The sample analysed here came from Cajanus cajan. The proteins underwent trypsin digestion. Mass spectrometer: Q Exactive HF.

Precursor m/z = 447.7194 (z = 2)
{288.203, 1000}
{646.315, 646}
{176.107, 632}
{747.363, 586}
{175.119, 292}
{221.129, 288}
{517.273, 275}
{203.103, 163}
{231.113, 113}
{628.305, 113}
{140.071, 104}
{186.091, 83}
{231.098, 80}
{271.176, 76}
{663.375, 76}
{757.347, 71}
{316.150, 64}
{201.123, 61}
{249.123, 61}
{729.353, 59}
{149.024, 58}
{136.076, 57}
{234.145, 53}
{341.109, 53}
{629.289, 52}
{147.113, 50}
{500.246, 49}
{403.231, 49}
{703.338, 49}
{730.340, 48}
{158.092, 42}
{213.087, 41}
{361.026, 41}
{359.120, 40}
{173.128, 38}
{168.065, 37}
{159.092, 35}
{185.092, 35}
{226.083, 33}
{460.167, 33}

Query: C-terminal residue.
Arginine, symbol R.

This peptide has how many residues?
7 amino acid residues.

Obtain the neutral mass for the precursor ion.
By the relation M = (m/z − 1.00728) × 2, M is 893.424 Da.

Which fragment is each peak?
[(175.119, "y1 +R"), (288.203, "y2 +L"), (403.231, "y3 +D"), (517.273, "y4 +N"), (646.315, "y5 +E"), (747.363, "y6 +T"), (249.123, "b2 +FT"), (158.092, "y1-NH3"), (271.176, "y2-NH3"), (500.246, "y4-NH3"), (628.305, "y5-H2O"), (629.289, "y5-NH3"), (729.353, "y6-H2O"), (730.340, "y6-NH3"), (231.113, "b2-H2O"), (221.129, "a2"), (203.103, "TE-CO internal"), (213.087, "TE-H2O internal"), (231.098, "TE internal"), (341.109, "END-H2O internal"), (359.120, "END internal"), (460.167, "TEND internal")]

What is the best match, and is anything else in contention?
#1 FTENDLR - 0.99

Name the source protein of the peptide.
Auxin-induced protein PCNT115 family (KK1_011054, A0A151TXN4), residues 245 to 251.

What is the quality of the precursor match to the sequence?
That is an error of -0.1 ppm, since the calculated m/z is 447.7194.